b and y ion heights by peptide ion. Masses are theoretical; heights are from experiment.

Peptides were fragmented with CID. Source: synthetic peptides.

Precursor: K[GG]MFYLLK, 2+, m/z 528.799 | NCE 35
260.197 = 2200 y2+ / 342.210 = 100 y5++ / 342.662 = 200 b4++ / 373.281 = 1700 y3+ / 374.186 = 3201 b2+ /
399.204 = 300 b5++ / 407.730 = 500 y6++ / 455.746 = 300 b6++ / 521.254 = 1700 b3+ / 536.344 = 2200 y4+ /
683.413 = 10000 y5+ / 684.317 = 4900 b4+ / 797.401 = 3301 b5+ / 814.453 = 2400 y6+ / 910.486 = 5098 b6+

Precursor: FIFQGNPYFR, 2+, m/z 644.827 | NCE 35
261.160 = 1899 b2+ / 322.187 = 600 y2+ / 408.228 = 900 b3+ / 441.217 = 100 y7++ / 485.251 = 300 y3+ /
514.751 = 10000 y8++ / 536.287 = 1100 b4+ / 571.293 = 300 y9++ / 582.303 = 4900 y4+ / 593.308 = 500 b5+ /
696.346 = 1400 y5+ / 707.351 = 1600 b6+ / 753.368 = 5898 y6+ / 881.426 = 2400 y7+ / 967.467 = 200 b8+ /
1028.495 = 4600 y8+ / 1114.536 = 400 b9+

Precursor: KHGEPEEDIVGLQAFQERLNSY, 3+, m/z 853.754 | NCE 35
269.113 = 469 y2+ / 383.156 = 469 y3+ / 452.225 = 312 b4+ / 496.240 = 469 y4+ / 518.241 = 625 b9++ /
567.775 = 1718 b10++ / 596.286 = 1250 b11++ / 628.307 = 781 y10++ / 652.341 = 4375 y5+ / 678.321 = 312 b6+ /
684.849 = 156 y11++ / 713.360 = 469 y12++ / 716.857 = 5934 b13++ / 752.376 = 9687 b14++ / 762.894 = 2031 y13++ /
781.384 = 2500 y6+ / 807.363 = 312 b7+ / 825.910 = 6247 b15++ / 876.949 = 156 y15++ / 889.939 = 5313 b16++ /
909.442 = 1718 y7+ / 922.390 = 312 b8+ / 954.460 = 4844 b17++ / 1032.511 = 6404 b18++ / 1035.474 = 781 b9+ /
1054.518 = 156 y18++ / 1056.511 = 2500 y8+ / 1089.053 = 10000 b19++ / 1127.548 = 1718 y9+ / 1134.543 = 1094 b10+ /
1146.074 = 7963 b20++ / 1147.550 = 3593 y20++ / 1189.590 = 1250 b21++ / 1191.564 = 469 b11+ / 1255.607 = 781 y10+ /
1304.648 = 469 b12+ / 1425.712 = 469 y12+ / 1432.707 = 156 b13+

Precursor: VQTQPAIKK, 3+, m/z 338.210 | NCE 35
147.113 = 200 y1+ / 194.650 = 200 y3++ / 228.134 = 2000 b2+ / 230.168 = 1000 y4++ / 275.208 = 200 y2+ /
278.694 = 700 y5++ / 329.182 = 300 b3+ / 388.292 = 900 y3+ / 393.248 = 10000 y7++ / 457.241 = 2400 b4+ /
459.329 = 200 y4+ / 556.382 = 1700 y5+

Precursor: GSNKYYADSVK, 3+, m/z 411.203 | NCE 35
145.061 = 300 b2+ / 147.113 = 100 y1+ / 224.624 = 200 y4++ / 260.142 = 900 y5++ / 275.635 = 300 b5++ /
333.213 = 900 y3+ / 341.674 = 1300 y6++ / 357.166 = 2000 b6++ / 387.199 = 500 b4+ / 392.685 = 2100 b7++ /
423.206 = 200 y7++ / 448.240 = 3601 y4+ / 450.198 = 400 b8++ / 487.253 = 600 y8++ / 519.277 = 6099 y5+ /
543.249 = 100 b10++ / 544.275 = 10000 y9++ / 550.262 = 1000 b5+ / 682.341 = 1300 y6+ / 713.325 = 700 b6+

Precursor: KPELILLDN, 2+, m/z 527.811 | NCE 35
226.155 = 400 b2+ / 234.644 = 100 b4++ / 248.088 = 3601 y2+ / 347.729 = 200 b6++ / 355.198 = 300 b3+ /
361.172 = 2200 y3+ / 404.271 = 1200 b7++ / 461.784 = 1300 b8++ / 468.282 = 2900 b4+ / 474.256 = 5000 y4+ /
581.366 = 6699 b5+ / 587.340 = 1000 y5+ / 694.450 = 7002 b6+ / 700.424 = 400 y6+ / 807.534 = 10000 b7+ /
829.467 = 200 y7+ / 922.561 = 6299 b8+ / 926.519 = 100 y8+

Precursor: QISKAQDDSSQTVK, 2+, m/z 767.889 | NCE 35
647.318 = 10000 y12++ / 649.352 = 10000 y6+ / 879.405 = 5000 y8+ / 1007.464 = 5000 y9+ / 1078.501 = 10000 y10+ /
1293.628 = 2500 y12+

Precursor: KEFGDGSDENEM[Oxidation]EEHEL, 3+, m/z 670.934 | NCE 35
258.145 = 685 b2+ / 261.145 = 274 y2+ / 289.134 = 137 b5++ / 328.648 = 274 y5++ / 398.203 = 1506 y3+ /
402.166 = 685 y6++ / 405.213 = 685 b3+ / 462.235 = 411 b4+ / 466.687 = 1233 y7++ / 483.196 = 822 b9++ /
523.708 = 1506 y8++ / 527.246 = 1644 y4+ / 540.217 = 2192 b10++ / 577.262 = 1233 b5+ / 588.230 = 2054 y9++ /
604.739 = 10000 b11++ / 634.283 = 2876 b6+ / 645.743 = 411 y10++ / 656.289 = 3425 y5+ / 678.256 = 137 b12++ /
689.259 = 548 y11++ / 717.770 = 548 y12++ / 721.315 = 822 b7+ / 742.778 = 1096 b13++ / 775.283 = 411 y13++ /
803.324 = 3152 y6+ / 807.299 = 1781 b14++ / 836.342 = 1506 b8+ / 875.828 = 1644 b15++ / 877.328 = 1233 y15++ /
932.367 = 1233 y7+ / 940.350 = 5342 b16++ / 941.850 = 2466 y16++ / 965.385 = 959 b9+ / 1046.410 = 411 y8+ /
1079.428 = 822 b10+ / 1208.470 = 274 b11+

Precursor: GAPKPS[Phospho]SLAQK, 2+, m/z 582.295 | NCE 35
226.119 = 3899 b3+ / 275.171 = 400 y2+ / 346.208 = 600 y3+ / 354.214 = 200 b4+ / 357.165 = 100 y6++ /
405.691 = 200 y7++ / 445.213 = 200 b9++ / 451.266 = 600 b5+ / 459.293 = 1400 y4+ / 469.739 = 3999 y8++ /
509.242 = 900 b10++ / 518.265 = 10000 y9++ / 553.784 = 6001 y10++ / 705.297 = 400 b7+ / 713.323 = 1100 y6+ /
810.376 = 4600 y7+ / 818.381 = 300 b8+ / 889.418 = 500 b9+ / 938.471 = 500 y8+ / 1017.477 = 1100 b10+ /
1035.523 = 300 y9+

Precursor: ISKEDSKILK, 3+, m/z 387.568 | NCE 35
130.602 = 300 y2++ / 147.113 = 500 y1+ / 201.123 = 300 b2+ / 251.192 = 100 y4++ / 260.197 = 300 y2+ /
294.708 = 10000 y5++ / 329.218 = 300 b3+ / 352.221 = 400 y6++ / 373.281 = 1500 y3+ / 394.711 = 100 b7++ /
416.742 = 200 y7++ / 451.253 = 300 b8++ / 458.261 = 200 b4+ / 480.790 = 2900 y8++ / 501.376 = 100 y4+ /
507.795 = 600 b9++ / 524.306 = 9399 y9++ / 573.288 = 6001 b5+ / 588.408 = 200 y5+ / 703.435 = 100 y6+ /
788.415 = 100 b7+ / 832.477 = 400 y7+ / 901.499 = 200 b8+

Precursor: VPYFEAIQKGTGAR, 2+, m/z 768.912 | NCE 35
303.178 = 100 y3+ / 360.192 = 200 b3+ / 404.225 = 500 y4+ / 415.746 = 200 y8++ / 451.264 = 100 y9++ /
461.247 = 2000 y5+ / 507.260 = 400 b4+ / 515.786 = 200 y10++ / 567.303 = 100 b10++ / 589.342 = 3000 y6+ /
617.827 = 300 b11++ / 636.303 = 800 b5+ / 670.852 = 2100 y12++ / 681.856 = 200 b13++ / 707.340 = 1100 b6+ /
717.400 = 2700 y7+ / 719.378 = 10000 y13++ / 820.424 = 900 b7+ / 830.484 = 2000 y8+ / 901.521 = 2800 y9+ /
948.483 = 700 b8+ / 1030.564 = 1899 y10+ / 1076.578 = 400 b9+ / 1133.599 = 100 b10+ / 1177.632 = 1500 y11+ /
1340.696 = 1200 y12+ / 1362.705 = 100 b13+ / 1437.749 = 100 y13+